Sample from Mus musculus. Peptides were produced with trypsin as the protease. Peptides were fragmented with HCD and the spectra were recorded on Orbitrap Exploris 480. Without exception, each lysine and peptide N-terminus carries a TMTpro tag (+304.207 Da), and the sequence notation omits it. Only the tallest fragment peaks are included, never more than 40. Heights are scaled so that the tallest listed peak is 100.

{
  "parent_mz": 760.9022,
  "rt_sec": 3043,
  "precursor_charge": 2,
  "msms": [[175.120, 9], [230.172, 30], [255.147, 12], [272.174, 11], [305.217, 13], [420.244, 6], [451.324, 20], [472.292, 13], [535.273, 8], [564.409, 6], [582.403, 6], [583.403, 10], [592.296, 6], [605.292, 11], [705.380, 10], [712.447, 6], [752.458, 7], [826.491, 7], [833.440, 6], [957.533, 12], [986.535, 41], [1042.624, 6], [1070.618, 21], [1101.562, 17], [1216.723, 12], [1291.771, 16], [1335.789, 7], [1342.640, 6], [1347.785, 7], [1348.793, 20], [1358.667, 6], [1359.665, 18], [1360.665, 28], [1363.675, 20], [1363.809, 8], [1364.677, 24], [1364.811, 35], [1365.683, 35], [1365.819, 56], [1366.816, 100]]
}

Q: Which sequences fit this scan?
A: DDGIQSESLPR
Certainty: 99%

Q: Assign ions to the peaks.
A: 175.120 = y1, 255.147 = y2-NH3, 272.174 = y2, 305.217 = tag ion, 420.244 = b1, 472.292 = y4, 535.273 = b2, 592.296 = b3, 705.380 = b4, 833.440 = b5, 986.535 = y9, 1101.562 = y10

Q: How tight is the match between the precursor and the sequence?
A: The error is +6.3 ppm, given a calculated m/z of 760.8974.

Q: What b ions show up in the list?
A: b1, b2, b3, b4 and b5.

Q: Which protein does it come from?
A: Tau-tubulin kinase 2 (Ttbk2, Q3UVR3), residues 880 to 890.

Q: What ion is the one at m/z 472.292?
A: You are looking at y4 at m/z 472.292, which corresponds to the last 4 residues (SLPR), charge 1+.